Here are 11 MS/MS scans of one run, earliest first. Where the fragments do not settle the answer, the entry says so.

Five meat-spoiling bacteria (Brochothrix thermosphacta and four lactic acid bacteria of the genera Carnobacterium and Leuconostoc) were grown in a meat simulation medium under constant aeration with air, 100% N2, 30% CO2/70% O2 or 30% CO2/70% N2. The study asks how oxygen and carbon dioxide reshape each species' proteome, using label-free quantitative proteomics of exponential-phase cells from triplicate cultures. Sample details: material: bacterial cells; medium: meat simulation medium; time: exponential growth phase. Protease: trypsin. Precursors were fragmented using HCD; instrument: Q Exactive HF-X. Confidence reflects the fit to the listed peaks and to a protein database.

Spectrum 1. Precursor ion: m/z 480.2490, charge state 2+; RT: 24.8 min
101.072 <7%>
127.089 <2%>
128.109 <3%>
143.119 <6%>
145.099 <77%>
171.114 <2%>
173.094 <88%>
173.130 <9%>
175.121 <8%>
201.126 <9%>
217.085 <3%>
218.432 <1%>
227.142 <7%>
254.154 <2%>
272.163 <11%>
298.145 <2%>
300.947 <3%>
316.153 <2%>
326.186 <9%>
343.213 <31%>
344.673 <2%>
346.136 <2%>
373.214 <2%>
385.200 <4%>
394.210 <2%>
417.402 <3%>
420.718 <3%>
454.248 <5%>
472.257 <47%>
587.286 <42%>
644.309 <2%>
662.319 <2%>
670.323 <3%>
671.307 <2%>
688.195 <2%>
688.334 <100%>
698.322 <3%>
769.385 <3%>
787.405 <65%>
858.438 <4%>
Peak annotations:
175.121: y1 +R
343.213: y3 +PA
472.257: y4 +E
587.286: y5 +D
688.334: y6 +T
344.673: y6^2+
787.405: y7 +V
394.210: y7^2+
858.438: y8 +A
173.094: b2 +TA
272.163: b3 +V
373.214: b4 +T
326.186: y3-NH3
454.248: y4-H2O
670.323: y6-H2O
671.307: y6-NH3
385.200: y7-H2O^2+
420.718: y8-H2O^2+
254.154: b3-H2O
145.099: a2
143.119: int AV-CO
171.114: int AV
173.130: int VT-CO
201.126: int VT
217.085: int TD
298.145: int EPA
316.153: int VTD
Proposed peptides: {"TAVTDEPAR": "confident, 99%"}
Mods: none
Precursor error: +11.9 ppm

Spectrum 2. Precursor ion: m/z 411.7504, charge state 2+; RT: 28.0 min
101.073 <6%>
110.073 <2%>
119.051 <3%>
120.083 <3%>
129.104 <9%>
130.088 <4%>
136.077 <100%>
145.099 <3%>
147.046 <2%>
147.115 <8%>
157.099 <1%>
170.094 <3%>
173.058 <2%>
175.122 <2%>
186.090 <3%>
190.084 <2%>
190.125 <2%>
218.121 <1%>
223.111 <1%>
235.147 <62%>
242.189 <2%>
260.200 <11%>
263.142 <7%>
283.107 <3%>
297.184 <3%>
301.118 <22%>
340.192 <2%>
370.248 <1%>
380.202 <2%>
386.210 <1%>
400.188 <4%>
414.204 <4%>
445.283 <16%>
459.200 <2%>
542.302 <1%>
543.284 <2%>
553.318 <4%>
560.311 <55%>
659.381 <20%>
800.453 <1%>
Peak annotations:
147.115: y1 +K
553.318: y5
157.099: b2 +GV
130.088: y1-NH3
129.104: a2
242.189: a3
110.073: immonium H
Proposed peptides: {"GVIPTAHK": "probable, 90%"}
Mods: none
Precursor error: +12.5 ppm

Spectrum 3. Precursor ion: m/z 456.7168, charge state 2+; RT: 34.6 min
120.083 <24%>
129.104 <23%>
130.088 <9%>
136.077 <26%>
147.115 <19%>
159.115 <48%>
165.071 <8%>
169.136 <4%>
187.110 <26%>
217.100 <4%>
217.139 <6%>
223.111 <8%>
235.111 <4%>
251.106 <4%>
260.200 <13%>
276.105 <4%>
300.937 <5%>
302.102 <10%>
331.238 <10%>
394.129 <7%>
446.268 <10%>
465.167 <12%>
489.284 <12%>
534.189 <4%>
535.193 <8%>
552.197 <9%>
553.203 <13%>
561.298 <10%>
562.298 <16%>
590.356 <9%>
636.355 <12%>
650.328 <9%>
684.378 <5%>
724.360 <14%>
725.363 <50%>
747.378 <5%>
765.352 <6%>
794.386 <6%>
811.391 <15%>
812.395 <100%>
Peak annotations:
147.115: y1 +K
650.328: y6
765.352: y7 +D
130.088: y1-NH3
235.111: a2
120.083: immonium F
Proposed peptides: {"FDSVEGMK": "probable, 90%"}
Mods: none
Precursor error: +14.4 ppm

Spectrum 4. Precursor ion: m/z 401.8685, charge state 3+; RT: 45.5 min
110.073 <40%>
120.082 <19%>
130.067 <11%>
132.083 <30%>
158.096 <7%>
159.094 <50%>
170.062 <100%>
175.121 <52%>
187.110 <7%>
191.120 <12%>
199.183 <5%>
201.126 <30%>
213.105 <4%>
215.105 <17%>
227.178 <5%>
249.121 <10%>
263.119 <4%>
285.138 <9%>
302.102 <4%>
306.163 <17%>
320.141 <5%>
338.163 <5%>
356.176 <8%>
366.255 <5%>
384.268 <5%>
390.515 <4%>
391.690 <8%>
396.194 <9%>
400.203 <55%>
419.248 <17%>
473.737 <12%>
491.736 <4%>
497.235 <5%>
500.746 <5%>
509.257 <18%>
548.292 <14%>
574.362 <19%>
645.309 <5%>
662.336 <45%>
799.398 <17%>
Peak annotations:
175.121: y1 +R
306.163: y2 +M
419.248: y3 +L
548.292: y4 +E
662.336: y5 +N
799.398: y6 +H
400.203: y6^2+
473.737: y7^2+ +F
509.257: y8^2+ +A
158.096: y1-NH3
645.309: y5-NH3
391.690: y6-NH3^2+
500.746: y8-NH3^2+
320.141: b5-NH3^2+
396.194: p-NH3^3+
285.138: int FH
356.176: int AFH
110.073: immonium H
120.082: immonium F
159.094: immonium W
Proposed peptides: {"WAFHNELMR": "confident, 99%"}
Mods: none
Precursor error: +15.1 ppm

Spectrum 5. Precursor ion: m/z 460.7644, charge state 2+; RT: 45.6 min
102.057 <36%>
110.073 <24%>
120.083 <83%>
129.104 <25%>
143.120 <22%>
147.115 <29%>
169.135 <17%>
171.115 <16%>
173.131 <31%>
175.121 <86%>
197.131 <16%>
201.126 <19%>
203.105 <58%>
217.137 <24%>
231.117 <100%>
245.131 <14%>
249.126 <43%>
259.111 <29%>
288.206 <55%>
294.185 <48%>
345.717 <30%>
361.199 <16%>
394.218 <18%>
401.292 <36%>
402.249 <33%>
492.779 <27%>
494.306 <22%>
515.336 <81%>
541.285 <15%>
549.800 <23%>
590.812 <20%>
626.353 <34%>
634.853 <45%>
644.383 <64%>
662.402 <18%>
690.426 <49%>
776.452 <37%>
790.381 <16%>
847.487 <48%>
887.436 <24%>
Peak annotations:
147.115: y1 +K
494.306: y4 +FSL
690.426: y6 +PV
345.717: y6^2+
129.104: y1-H2O
203.105: a2
120.083: immonium F
Proposed peptides: {"TEPVFSLK": "probable, 90%"}
Mods: none
Precursor error: +13.9 ppm

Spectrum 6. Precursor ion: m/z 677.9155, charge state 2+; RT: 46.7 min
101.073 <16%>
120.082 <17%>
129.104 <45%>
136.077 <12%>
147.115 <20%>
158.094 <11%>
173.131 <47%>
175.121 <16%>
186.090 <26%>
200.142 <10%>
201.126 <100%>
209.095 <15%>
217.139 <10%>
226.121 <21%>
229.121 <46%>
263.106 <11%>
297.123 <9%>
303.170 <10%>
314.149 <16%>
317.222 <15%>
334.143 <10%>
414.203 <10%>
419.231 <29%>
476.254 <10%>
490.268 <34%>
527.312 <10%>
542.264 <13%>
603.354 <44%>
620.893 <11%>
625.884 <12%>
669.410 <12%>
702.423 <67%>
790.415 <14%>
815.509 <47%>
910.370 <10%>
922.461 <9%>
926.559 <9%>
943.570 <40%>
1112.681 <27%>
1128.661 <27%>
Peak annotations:
147.115: y1 +K
317.222: y3 +GI
1112.681: y11
620.893: y12^2+ +K
129.104: y1-H2O
226.121: b2-NH3
Proposed peptides: {"NKGGQDLILVGIK": "probable, 90%"}
Mods: none
Precursor error: +13.6 ppm

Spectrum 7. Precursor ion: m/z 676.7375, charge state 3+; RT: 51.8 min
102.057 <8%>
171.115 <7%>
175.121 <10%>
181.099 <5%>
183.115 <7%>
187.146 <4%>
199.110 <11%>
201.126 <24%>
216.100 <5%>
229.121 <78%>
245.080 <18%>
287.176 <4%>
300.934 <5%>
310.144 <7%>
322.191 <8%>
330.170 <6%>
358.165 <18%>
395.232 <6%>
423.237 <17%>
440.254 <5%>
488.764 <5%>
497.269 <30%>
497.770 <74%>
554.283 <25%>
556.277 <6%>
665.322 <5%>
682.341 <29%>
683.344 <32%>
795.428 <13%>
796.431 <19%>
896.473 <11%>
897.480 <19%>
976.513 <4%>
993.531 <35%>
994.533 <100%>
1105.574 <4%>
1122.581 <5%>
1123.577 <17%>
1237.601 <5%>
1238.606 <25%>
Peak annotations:
216.100: b3 +SAG
Proposed peptides: {"SAGVVSQTSIVTALKPLQTK": "possible, 60%"}

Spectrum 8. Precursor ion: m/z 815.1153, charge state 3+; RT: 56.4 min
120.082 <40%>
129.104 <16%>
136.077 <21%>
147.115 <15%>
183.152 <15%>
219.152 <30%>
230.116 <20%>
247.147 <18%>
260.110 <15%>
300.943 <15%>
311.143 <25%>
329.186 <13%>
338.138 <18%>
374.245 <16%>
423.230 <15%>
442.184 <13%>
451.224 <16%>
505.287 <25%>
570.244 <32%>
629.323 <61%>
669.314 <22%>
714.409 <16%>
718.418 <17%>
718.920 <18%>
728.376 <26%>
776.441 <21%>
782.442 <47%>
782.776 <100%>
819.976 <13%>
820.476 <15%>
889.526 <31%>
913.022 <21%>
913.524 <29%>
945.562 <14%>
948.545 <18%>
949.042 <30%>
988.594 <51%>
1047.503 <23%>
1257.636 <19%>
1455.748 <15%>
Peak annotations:
1047.503: y9
1257.636: y11 +PI
629.323: y11^2+
1455.748: y13 +PT
728.376: y13^2+
776.441: b7
889.526: b8 +L
988.594: b9 +V
718.920: b14-NH3^2+
120.082: immonium F
Proposed peptides: {"KQTGTLFLVPTPIGNLQDM(ox)TPR": "possible, 60%"}

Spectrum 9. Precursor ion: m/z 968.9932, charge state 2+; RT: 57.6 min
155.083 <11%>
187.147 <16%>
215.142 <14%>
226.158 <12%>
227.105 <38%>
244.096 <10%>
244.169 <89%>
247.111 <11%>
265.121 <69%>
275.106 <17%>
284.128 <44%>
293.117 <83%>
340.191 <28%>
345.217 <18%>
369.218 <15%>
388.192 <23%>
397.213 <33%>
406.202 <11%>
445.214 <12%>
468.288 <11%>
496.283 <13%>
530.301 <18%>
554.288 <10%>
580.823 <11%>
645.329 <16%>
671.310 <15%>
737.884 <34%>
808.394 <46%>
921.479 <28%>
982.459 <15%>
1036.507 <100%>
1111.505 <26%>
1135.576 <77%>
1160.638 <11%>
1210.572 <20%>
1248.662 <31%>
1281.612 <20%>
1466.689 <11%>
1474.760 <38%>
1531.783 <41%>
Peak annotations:
244.169: y2 +PK
345.217: y3 +T
530.301: y5 +NA
645.329: y6 +D
808.394: y7 +Y
921.479: y8 +I
1036.507: y9 +D
1135.576: y10 +V
1248.662: y11 +L
1474.760: y13 +PE
737.884: y13^2+
1531.783: y14 +G
293.117: b2 +EY
406.202: b3 +L
226.158: y2-H2O
275.106: b2-H2O
388.192: b3-H2O
445.214: b4-H2O
671.310: b6-H2O
265.121: a2
155.083: int GP
227.105: int PE
284.128: int GPE
340.191: int PEL
397.213: int LGPE
554.288: int PELVD
Proposed peptides: {"EYLGPELVDIYDNATPK": "confident, 99%"}
Mods: none
Precursor error: +13.0 ppm
Apparently also in the isolation window: TLEEGQAVEFEVETSDR, 2+, precursor 969.96. Ions: b2 215.142, y8 982.459, y9 1111.505, y10 1210.572, y11 1281.612, y13 1466.689

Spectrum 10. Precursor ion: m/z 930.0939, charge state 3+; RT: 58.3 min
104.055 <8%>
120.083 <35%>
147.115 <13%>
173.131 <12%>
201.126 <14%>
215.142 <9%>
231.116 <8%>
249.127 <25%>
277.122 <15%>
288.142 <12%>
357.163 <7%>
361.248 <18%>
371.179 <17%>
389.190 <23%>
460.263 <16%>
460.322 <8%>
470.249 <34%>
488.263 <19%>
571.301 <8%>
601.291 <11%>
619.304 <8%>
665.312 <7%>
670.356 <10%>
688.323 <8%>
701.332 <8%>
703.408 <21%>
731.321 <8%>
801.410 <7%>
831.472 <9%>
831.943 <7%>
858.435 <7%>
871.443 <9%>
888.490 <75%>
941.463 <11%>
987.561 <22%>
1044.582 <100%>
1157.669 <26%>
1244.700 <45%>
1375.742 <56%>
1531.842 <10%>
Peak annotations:
147.115: y1 +K
731.321: y6
941.463: y8 +PL
277.122: b2 +EF
249.127: a2
104.055: immonium M
120.083: immonium F
Proposed peptides: {"EFFGSSQLSQFMDQTNPLGEM(ox)NHK": "possible, 60%"}

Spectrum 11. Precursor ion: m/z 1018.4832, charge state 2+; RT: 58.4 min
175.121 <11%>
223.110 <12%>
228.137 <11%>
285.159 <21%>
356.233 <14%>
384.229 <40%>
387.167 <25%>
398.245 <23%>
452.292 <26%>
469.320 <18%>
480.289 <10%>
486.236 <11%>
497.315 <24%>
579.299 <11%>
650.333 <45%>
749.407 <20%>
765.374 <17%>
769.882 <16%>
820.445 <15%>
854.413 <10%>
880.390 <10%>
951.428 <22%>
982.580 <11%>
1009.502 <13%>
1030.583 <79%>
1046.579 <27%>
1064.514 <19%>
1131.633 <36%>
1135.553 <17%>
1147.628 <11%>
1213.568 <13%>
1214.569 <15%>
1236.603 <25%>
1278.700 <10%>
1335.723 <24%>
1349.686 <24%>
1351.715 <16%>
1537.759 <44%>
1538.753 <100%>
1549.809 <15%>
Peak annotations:
175.121: y1 +R
579.299: y5
749.407: y7 +GL
820.445: y8 +A
1030.583: y10 +PL
1131.633: y11 +T
1278.700: y12 +F
1335.723: y13 +G
223.110: a2
452.292: int PLAGL
Proposed peptides: {"SYDTSM(ox)GFTPLAGLTMATR": "probable, 90%"}
Mods: oxidation on M6
Precursor error: +6.3 ppm